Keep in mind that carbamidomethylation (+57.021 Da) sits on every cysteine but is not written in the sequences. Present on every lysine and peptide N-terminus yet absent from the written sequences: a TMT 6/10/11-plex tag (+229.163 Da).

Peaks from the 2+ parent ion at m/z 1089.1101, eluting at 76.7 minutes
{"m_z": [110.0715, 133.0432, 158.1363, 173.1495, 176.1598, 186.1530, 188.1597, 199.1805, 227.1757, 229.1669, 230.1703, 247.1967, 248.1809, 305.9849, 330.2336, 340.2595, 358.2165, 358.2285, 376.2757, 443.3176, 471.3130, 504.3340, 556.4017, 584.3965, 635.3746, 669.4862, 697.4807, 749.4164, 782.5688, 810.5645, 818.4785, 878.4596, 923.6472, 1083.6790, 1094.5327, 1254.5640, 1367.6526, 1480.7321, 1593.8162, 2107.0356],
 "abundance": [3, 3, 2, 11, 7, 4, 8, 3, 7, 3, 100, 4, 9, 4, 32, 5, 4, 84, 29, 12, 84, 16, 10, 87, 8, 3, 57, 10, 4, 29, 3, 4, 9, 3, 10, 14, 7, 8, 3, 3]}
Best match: QLLLLLCSEENMQK (near certain, 99%)
Modified residues: only the fixed ones; Calculated mass: 2176.2001 Da; Mass error: +2.5 ppm; Share of listed intensity explained: 91%; Species: Mus musculus; Neutral mass: 2176.206 Da
Peak labels: 230.1703 cleaved tag, 584.3965 b3, 358.2285 b1, 471.3130 b2, 697.4807 b4, 330.2336 a1, 376.2757 y1, 810.5645 b5, 504.3340 y2, 1254.5640 y8, 443.3176 a2, 556.4017 a3, 749.4164 y4, 1094.5327 y7, 923.6472 b6, 1480.7321 y10, 635.3746 y3, 227.1757 internal LL, 1367.6526 y9, 340.2595 internal LLL, 782.5688 a5, 878.4596 y5, 1593.8162 y11, 1083.6790 b7, 133.0432 Imm-C(cam), 669.4862 a4, 199.1805 internal LL-CO

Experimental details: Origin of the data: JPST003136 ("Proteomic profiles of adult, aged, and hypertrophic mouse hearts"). The origin of the sample is Mus musculus. For digestion, trypsin was used. The fragmentation method was HCD, and the measurements were made on Q Exactive.